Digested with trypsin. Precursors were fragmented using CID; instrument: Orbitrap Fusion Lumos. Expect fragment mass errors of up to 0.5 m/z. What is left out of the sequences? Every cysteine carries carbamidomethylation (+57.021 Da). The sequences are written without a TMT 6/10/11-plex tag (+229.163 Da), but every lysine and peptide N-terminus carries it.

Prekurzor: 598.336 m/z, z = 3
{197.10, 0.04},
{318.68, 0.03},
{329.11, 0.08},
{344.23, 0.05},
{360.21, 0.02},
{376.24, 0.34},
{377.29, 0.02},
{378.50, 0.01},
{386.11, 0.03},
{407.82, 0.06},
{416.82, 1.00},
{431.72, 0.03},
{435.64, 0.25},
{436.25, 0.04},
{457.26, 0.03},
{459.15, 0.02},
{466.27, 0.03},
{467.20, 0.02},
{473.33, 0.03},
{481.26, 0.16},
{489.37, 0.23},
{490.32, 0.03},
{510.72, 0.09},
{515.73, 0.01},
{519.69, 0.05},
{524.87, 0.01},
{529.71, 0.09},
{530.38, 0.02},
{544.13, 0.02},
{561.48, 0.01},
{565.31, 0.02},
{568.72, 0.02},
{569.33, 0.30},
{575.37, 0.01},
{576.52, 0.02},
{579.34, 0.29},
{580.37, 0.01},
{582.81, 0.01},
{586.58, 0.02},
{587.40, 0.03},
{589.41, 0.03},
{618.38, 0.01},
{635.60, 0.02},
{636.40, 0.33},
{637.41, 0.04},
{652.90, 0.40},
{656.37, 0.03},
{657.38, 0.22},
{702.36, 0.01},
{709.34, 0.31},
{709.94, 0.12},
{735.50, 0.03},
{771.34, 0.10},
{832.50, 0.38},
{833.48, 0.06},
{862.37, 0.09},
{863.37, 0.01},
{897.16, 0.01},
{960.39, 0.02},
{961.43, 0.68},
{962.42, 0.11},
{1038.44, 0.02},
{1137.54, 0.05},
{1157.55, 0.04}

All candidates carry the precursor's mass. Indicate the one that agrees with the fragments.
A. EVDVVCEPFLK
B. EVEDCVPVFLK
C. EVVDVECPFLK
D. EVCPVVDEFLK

The answer is B, EVEDCVPVFLK. Per candidate, the matched b and y ions number 9 for A, 13 for B, 8 for C and 7 for D.

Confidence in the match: confident
Identified fragments: 318.68 = y3²⁺, 376.24 = y1, 377.29 = y1 iso1, 416.82 = y5²⁺, 431.72 = b5²⁺, 466.27 = y6²⁺, 481.26 = b6²⁺, 489.37 = y2, 490.32 = y2 iso1, 529.71 = b7²⁺, 569.33 = b3-H2O, 579.34 = b8²⁺, 587.40 = b3, 636.40 = y3, 637.41 = y3 iso1, 652.90 = b9²⁺, 702.36 = b4, 709.34 = b10²⁺, 735.50 = y4, 832.50 = y5, 833.48 = y5 iso1, 862.37 = b5, 863.37 = b5 iso1, 961.43 = b6, 962.42 = b6 iso1, 1157.55 = b8